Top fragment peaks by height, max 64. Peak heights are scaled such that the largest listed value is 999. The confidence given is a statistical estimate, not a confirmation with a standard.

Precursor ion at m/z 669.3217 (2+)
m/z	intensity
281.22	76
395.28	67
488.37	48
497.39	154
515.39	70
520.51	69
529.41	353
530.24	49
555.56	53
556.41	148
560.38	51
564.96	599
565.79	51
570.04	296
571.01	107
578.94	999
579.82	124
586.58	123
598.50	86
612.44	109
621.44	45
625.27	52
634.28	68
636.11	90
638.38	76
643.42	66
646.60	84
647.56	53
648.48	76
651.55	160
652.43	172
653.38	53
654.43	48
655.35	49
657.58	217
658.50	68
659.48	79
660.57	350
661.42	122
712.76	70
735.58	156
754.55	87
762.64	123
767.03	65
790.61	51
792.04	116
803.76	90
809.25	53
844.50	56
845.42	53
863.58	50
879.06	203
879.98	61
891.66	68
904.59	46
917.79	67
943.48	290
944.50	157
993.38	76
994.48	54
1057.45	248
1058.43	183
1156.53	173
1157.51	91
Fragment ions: 281.22 y2 +VY, 395.28 y3 +N, 844.50 b7, 943.48 b8 +V, 1057.45 b9 +N, 529.41 b9(2+), 1156.53 b10 +V, 578.94 b10(2+) or y10-H2O(2+), 660.57 prec-H2O(2+), 944.50 b8+i, 1058.43 b9+i, 1157.51 b10+i
Possible sequences:
  YSLEDHVVNVY: very strong
Mods: none | Elemental formula: C61H88N14O20 | Precursor mass error: -0.8 ppm | Residues whose order the peaks leave open: Y1-V7

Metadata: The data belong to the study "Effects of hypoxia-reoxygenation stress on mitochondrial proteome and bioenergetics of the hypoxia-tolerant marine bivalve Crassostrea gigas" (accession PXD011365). Sample species: Magallana gigas. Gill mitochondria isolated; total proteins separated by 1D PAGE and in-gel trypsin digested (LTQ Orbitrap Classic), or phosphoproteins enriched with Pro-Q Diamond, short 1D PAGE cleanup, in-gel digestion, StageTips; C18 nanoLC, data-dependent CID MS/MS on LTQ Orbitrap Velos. Experimental condition: material: gill mitochondria; extract: phosphoprotein-enriched mitochondrial proteins. The sample was digested using trypsin. Fragments were measured at unit resolution, so match them within 0.5 m/z.